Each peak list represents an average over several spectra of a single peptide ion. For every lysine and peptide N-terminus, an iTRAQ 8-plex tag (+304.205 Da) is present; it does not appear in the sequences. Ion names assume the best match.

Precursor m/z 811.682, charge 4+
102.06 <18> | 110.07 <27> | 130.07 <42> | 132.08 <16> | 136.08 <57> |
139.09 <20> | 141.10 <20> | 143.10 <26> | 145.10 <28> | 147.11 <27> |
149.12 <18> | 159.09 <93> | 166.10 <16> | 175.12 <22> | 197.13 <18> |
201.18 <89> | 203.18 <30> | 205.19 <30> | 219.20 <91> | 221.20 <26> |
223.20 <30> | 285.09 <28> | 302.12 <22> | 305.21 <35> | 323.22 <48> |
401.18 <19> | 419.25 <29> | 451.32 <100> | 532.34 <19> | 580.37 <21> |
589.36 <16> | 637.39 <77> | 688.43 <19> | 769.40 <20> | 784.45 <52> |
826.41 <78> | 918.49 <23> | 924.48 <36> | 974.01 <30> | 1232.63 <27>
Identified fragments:
mz,ion
102.06,immonium E
110.07,immonium H
159.09,immonium W
197.13,PV internal
302.12,DW internal
305.21,tag ion
401.18,VWD internal
419.25,b1
451.32,y1
532.34,b2
580.37,y2
589.36,b3
637.39,y3
688.43,b4
769.40,b11²⁺
784.45,y4
826.41,b12²⁺
918.49,b6
924.48,b14²⁺
974.01,b15²⁺
1232.63,b8
Leading candidate: NIGVN(deam)DWQPHANPVVVWDIFGEK
P(correct): 0.99
Mods: deamidation on N5
Formula: C136[13C]14H223N37[15N]2O41
Theoretical neutral mass: 3242.6974 Da
Share of listed intensity explained: 54%
Backbone bonds with an ion: 14 of 22
Taxon: Escherichia coli

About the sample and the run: The sample was obtained from Escherichia coli. The fragments were produced by HCD.